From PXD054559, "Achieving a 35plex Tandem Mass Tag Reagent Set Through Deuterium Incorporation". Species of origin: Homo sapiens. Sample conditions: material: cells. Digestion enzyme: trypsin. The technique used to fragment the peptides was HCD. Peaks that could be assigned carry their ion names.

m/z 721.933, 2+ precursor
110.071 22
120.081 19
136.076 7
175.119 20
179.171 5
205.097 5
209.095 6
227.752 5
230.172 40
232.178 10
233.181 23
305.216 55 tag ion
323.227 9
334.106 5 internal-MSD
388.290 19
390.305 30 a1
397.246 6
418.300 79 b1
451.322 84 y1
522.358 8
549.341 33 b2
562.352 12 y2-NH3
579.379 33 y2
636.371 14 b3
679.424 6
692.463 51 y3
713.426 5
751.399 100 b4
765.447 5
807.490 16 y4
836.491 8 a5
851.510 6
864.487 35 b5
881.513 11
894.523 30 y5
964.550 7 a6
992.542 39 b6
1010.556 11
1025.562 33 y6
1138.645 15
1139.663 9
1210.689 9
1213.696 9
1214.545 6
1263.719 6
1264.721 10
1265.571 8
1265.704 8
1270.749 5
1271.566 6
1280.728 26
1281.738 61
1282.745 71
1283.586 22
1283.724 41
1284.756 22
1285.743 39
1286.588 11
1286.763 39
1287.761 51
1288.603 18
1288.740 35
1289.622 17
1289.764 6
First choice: (tmtpro)-LMSDLQK(tmtpro), 0.99
Modified residues: a TMTpro tag on the N-terminus and a TMTpro tag on K7
Elemental formula: C51[13C]14H113N11[15N]4O18S
Theoretical neutral mass: 1441.8460 Da
Matched intensity: 45%
From protein: Pumilio homolog 3 (PUM3, Q15397)
Protein's organism: Homo sapiens
Observed mass: 1441.851 Da
Order not shown by the fragments: none